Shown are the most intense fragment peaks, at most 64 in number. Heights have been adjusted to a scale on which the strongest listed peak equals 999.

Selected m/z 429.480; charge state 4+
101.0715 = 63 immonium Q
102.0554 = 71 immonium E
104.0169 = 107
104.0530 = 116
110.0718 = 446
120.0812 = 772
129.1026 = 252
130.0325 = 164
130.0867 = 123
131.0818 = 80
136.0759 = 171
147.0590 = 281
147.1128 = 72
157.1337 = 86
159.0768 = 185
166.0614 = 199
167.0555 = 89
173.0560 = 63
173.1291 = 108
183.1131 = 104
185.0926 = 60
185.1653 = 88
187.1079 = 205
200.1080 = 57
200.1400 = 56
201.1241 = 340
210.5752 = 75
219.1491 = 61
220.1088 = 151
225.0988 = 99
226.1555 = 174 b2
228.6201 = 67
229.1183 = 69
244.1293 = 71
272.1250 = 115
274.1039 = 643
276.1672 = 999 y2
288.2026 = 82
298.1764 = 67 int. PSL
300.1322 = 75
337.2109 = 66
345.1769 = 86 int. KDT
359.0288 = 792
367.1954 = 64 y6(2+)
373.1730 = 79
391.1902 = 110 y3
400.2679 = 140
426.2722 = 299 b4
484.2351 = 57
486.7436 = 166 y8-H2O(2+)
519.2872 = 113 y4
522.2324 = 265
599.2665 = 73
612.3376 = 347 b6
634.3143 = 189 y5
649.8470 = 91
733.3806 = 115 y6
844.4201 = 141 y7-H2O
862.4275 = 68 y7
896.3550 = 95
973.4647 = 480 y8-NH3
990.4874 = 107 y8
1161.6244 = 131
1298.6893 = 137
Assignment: KPSLADIQEVDKDTR [99%]
Calculated monoisotopic mass: 1713.8897 Da | Share of listed intensity explained: 32% | Backbone bonds with an ion: 10 of 14 | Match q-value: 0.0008 | From protein: 1-deoxy-D-xylulose 5-phosphate reductoisomerase (dxr, O31753) | Position in protein: 361-375 | Precursor neutral mass: 1713.891 Da | Order taken from the database: K1-P2, S3-L4, A5-D6, T14-R15

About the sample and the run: Sample organism: Bacillus subtilis subsp. subtilis str. 168. Cleaved with trypsin. Run on Q Exactive.